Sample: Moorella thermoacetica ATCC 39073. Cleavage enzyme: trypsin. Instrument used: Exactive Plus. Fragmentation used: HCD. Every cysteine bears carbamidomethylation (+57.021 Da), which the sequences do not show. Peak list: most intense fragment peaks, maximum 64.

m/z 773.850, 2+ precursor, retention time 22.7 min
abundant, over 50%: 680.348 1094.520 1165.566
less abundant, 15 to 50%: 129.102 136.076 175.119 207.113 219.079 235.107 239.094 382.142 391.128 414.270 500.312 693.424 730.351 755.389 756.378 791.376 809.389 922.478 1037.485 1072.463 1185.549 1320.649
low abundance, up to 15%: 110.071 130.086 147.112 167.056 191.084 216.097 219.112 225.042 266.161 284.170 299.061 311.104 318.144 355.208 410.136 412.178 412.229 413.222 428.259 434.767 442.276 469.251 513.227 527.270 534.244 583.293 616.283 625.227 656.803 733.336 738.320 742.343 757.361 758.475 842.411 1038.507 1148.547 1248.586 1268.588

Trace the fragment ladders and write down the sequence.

Precursor at m/z 773.850 and 2+, hence neutral mass 1545.685 Da.

From a start of water plus a proton (19.018), the y ions read from the C-terminal end:
y1 147.112: +128.094 = K
y2 284.170: +137.058 = H
y3 355.208: +71.038 = A
y4 412.229: +57.021 = G
y5 469.251: +57.022 = G
y6 583.293: +114.042 = N
y7 680.348: +97.055 = P
y8 809.389: +129.041 = E
y9 922.478: +113.089 = L/I
y11 1094.520: +172.042 = perhaps D + G (order unknown)
y12 1165.566: +71.046 = A
From the final y ion to the full peptide (MH+): 381.13 = residues left unassigned

The b series is read from the N-terminus and starts from a proton (1.007):
b2 235.107: +234.100 = perhaps A + Y, or F + S, or H + P (order unknown)
b3 382.142: +147.035 = M(+15.99)
b 625.227: +243.085 = perhaps D + Q, or E + N, or G + W (order unknown)
b 738.320: +113.093 = L/I

That gives {234.100}M[Oxidation]A{172.042}LEPNGGAHK; these steps do not settle the rest. Leu and Ile weigh the same, so both are written L.

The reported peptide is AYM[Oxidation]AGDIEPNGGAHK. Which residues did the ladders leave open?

The gap of 234.100 is AY, calculated 234.100.
The gap of 172.042 is GD, calculated 172.048.
Its calculated mass is 1545.688 Da, and the precursor gives 1545.685.

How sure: confident
What each peak is:
Imm-H	110.071
y1-H2O	129.102
y1-NH3	130.086
Imm-Y	136.076
y1	147.112
internal M[Oxidation]A-CO	191.084
a2	207.113
internal M[Oxidation]A	219.079
b2	235.107
y2-H2O	266.161
y2	284.170
internal YM[Oxidation]	311.104
b3-CH4SO	318.144
y3	355.208
b3	382.142
internal M[Oxidation]AGD	391.128
y4	412.229
y5	469.251
internal PNGGAH	534.244
y6	583.293
b6	625.227
y13^2	656.803
y7	680.348
b7	738.320
y8-H2O	791.376
y8	809.389
y9	922.478
y11	1094.520
y12	1165.566
y13-CH4SO	1248.586